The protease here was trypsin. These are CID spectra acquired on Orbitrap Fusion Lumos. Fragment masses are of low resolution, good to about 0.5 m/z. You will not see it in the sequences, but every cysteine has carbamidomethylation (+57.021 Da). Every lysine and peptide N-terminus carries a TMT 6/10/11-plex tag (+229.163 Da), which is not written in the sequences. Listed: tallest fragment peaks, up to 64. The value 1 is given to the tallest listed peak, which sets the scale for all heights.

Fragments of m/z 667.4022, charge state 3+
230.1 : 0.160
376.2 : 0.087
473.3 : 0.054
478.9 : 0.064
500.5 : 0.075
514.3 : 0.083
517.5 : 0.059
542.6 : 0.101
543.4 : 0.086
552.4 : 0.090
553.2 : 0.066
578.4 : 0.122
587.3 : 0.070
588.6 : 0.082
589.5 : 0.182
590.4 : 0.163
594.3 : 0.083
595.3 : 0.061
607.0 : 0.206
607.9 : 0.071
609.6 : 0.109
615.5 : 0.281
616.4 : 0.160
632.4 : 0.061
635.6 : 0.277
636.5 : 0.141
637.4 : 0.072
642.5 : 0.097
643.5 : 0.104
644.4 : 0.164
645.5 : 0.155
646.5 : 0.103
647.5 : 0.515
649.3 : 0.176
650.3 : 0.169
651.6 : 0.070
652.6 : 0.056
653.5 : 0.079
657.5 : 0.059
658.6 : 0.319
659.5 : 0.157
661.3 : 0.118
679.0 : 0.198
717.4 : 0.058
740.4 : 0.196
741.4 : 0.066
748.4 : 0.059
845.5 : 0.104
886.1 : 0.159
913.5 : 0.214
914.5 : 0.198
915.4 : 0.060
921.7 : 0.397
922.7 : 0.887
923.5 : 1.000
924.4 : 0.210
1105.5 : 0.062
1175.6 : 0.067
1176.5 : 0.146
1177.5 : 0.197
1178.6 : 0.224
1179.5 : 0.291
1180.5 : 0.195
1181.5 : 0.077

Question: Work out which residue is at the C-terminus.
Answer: R (arginine).

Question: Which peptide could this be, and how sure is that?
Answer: {"GKPASGAGAGAGAGKR": "99%"}

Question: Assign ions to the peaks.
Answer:
589.5	y3
717.4	y5
845.5	y7
679.0	y14++
644.4	b2
578.4	b9++
607.0	b10++
642.5	b11++
913.5	b15++
609.6	b15+++
643.5	y4-NH3